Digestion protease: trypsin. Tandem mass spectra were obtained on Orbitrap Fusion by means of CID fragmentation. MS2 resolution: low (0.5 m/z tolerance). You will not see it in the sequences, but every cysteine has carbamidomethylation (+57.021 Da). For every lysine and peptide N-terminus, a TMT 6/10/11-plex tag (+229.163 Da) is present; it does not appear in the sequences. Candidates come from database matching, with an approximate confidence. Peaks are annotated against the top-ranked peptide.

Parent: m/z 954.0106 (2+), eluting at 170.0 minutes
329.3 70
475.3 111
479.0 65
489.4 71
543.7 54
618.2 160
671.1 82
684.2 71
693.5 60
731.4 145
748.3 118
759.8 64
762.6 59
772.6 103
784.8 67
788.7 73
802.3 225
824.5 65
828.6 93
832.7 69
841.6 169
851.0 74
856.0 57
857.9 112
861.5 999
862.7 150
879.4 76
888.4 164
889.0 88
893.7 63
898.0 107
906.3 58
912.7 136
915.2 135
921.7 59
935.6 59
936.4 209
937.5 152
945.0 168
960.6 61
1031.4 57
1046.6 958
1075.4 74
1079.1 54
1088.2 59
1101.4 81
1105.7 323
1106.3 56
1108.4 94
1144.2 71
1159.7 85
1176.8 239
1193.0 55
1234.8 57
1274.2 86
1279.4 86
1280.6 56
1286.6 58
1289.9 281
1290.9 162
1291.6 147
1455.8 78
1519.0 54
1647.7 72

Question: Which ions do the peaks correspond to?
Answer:
| m/z | ion |
|---|---|
| 618.2 | y5 |
| 802.3 | y7 +AL |
| 1046.6 | y9 +PF |
| 329.3 | b1 +V |
| 748.3 | b5 |
| 861.5 | b6 +L |
| 1105.7 | b8 +PF |
| 1176.8 | b9 +A |
| 1289.9 | b10 +L |
| 1519.0 | b12 +ND |
| 731.4 | y6 or b5-NH3 |
| 1159.7 | y10 or b9-NH3 |
| 945.0 | prec-H2O 2+ |
| 1290.9 | b10 13C |

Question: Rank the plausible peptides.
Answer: VFASNLPFALNDEQL 99%

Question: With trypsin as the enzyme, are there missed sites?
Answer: Count: 0.